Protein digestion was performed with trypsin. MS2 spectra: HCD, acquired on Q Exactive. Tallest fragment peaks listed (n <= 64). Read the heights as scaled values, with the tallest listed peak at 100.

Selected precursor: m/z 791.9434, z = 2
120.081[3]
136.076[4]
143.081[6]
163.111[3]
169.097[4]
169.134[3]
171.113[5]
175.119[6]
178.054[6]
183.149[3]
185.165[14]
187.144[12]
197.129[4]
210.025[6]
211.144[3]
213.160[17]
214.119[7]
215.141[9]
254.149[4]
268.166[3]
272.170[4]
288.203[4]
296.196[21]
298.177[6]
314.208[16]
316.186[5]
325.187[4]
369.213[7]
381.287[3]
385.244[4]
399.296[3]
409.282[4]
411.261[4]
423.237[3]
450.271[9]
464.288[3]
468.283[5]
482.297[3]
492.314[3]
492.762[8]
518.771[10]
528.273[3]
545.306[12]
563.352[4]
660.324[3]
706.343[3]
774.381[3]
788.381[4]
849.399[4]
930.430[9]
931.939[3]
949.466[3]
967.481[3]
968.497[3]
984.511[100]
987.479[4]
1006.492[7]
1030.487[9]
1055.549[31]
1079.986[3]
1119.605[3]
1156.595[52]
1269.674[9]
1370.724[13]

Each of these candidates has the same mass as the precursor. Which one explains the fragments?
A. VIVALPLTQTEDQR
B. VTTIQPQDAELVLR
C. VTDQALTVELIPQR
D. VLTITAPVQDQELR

Select D (VLTITAPVQDQELR).

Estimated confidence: very strong, 99%
Interpreted peaks: 175.119 is y1, 288.203 is y2, 545.306 is y4, 660.324 is y5, 788.381 is y6, 984.511 is y8, 492.762 is y8(2+), 1055.549 is y9, 528.273 is y9(2+), 1156.595 is y10, 1269.674 is y11, 1370.724 is y12, 213.160 is b2, 314.208 is b3, 967.481 is y8-17, 296.196 is b3-18, 409.282 is b4-18, 185.165 is a2, 169.097 is int AP, 169.134 is int PV-28, 187.144 is int LT-28, 197.129 is int PV, 215.141 is int LT, 268.166 is int APV, 298.177 is int TIT-18, 316.186 is int TIT, 325.187 is int PVQ, 369.213 is int TAPV